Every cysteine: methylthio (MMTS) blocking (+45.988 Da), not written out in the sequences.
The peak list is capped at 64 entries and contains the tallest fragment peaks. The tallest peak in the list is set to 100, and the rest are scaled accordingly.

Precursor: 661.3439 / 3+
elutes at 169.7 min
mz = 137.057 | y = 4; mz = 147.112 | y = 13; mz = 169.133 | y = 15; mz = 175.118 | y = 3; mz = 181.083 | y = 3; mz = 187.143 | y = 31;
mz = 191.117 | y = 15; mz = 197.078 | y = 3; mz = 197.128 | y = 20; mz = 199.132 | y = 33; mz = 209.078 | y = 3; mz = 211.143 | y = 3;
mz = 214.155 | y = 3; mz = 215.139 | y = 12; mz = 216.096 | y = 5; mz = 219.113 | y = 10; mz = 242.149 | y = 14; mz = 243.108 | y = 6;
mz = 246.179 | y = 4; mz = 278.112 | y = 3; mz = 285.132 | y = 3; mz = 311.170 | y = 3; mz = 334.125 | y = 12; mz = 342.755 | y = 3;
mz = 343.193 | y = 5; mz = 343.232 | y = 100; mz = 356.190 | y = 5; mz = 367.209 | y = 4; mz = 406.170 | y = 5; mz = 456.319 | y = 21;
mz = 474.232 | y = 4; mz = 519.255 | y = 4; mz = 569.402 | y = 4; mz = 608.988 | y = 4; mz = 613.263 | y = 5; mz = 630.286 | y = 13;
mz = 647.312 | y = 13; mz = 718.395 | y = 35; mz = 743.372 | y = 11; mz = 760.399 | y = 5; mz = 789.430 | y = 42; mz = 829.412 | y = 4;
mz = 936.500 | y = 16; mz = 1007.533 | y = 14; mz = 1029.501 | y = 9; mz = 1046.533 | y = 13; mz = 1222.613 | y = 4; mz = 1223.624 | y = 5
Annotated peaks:
- y1, 147.112
- y2, 246.179
- y3, 343.232
- y4, 456.319
- y5, 569.402
- y6, 718.395
- y7, 789.430
- y8, 936.500
- y9, 1007.533
- y11, 1222.613
- b3, 242.149
- b5, 519.255
- b6, 647.312
- b7, 760.399
- b10, 1046.533
- b6-NH3, 630.286
- b7-NH3, 743.372
- b8-H2O, 829.412
- b10-NH3, 1029.501
- a3, 214.155
- PV-CO internal, 169.133
- AF-CO internal, 191.117
- PV internal, 197.128
- LP internal, 211.143
- SQ internal, 216.096
- AF internal, 219.113
- NQ internal, 243.108
- YN internal, 278.112
- ACL internal, 334.125
- NQI internal, 356.190
- YNQ internal, 406.170
- y11 M+1, 1223.624
Possible sequences:
#1 AGLYNQISQAFACLLPVK (confident)
Chemical formula: C90H144N22O24S2
Error: -3.4 ppm
Intensity explained: 78%
Cleavages seen: 13 of 17
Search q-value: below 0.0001
Precursor neutral mass: 1981.010 Da
Stretches of unproven order: A1-L3, Y4-N5, S8-Q9

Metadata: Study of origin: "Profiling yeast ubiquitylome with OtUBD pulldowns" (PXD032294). The specimen is from Saccharomyces cerevisiae. The study tests an affinity resin built from a high-affinity ubiquitin-binding domain (OtUBD) for enriching ubiquitylated proteins from budding yeast lysates. One experiment compares OtUBD resin with a control resin under native and denaturing lysis. A second compares OtUBD-enriched ubiquitylomes of wild-type yeast with E3 ligase deletion strains (bre1Δ, pib1Δ) by label-free quantitation. The sample: material: whole cell lysate, affinity pulldown eluate; medium: YPD; time: mid-exponential phase. The digesting enzyme was trypsin. The experiment used Q Exactive as its mass spectrometer.